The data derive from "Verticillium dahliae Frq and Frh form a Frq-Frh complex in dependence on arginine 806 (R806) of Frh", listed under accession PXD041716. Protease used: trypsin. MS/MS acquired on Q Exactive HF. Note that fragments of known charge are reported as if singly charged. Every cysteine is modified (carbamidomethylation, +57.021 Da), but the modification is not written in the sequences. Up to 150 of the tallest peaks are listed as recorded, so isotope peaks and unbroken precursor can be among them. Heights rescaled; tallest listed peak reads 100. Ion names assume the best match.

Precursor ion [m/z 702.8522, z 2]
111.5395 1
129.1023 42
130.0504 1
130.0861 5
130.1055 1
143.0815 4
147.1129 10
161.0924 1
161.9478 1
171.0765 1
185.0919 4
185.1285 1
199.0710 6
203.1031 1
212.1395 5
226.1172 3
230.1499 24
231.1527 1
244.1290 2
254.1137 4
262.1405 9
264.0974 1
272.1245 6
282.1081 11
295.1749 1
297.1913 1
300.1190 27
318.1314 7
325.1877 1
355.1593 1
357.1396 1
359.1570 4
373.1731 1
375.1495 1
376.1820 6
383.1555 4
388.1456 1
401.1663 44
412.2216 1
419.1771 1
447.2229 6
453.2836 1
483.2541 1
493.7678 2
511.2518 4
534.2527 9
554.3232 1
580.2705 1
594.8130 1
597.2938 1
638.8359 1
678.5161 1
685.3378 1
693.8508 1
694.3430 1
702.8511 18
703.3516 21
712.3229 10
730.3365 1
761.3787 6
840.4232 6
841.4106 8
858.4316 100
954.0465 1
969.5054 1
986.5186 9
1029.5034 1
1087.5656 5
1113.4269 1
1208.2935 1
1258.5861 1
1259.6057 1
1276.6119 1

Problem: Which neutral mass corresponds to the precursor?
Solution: Neutral mass = 2 × (m/z − 1.00728) = 1403.690 Da.

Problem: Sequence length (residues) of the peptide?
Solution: The peptide is 14 residues long.

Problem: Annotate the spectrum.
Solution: 147.1129 = y1+ +K | 262.1405 = y2+ +D | 376.1820 = y3+ +N | 447.2229 = y4+ +A | 534.2527 = y5+ +S | 761.3787 = y8+ +GGL | 858.4316 = y9+ +P | 986.5186 = y10+ +K | 493.7678 = y10++ | 1087.5656 = y11+ +T | 594.8130 = y12++ +T | 130.0504 = b1+ +[Acetyl]-S | 318.1314 = b3+ +ST | 419.1771 = b4+ +T | 1258.5861 = b13+ | 129.1023 = y1-H2O+ | 130.0861 = y1-NH3+ | 244.1290 = y2-H2O+ | 359.1570 = y3-NH3+ | 840.4232 = y9-H2O+ | 841.4106 = y9-NH3+ | 969.5054 = y10-NH3+ | 199.0710 = b2-H2O+ | 300.1190 = b3-H2O+ | 401.1663 = b4-H2O+ | 693.8508 = precursor-H2O++ | 694.3430 = precursor-NH3++ | 702.8511 = precursor++ | 185.0919 = int TT-H2O | 203.1031 = int TT | 212.1395 = int TK-H2O | 230.1499 = int TK | 325.1877 = int PGGL | 388.1456 = int SAND | 412.2216 = int PGGLS | 483.2541 = int PGGLSA | 130.1055 = y1-H2O+ 13C | 231.1527 = int TK 13C | 703.3516 = precursor++ 13C

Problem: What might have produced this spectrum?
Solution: {"[Acetyl]-SSTTKPGGLSANDK": 0.99}

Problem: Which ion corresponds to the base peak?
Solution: You are looking at y9+ at m/z 858.4316, which corresponds to the last 9 residues (PGGLSANDK), charge 1+.

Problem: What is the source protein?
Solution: ATP citrate synthase (BJF96_g365, A0A2J8D2Y1), residues 2 to 15.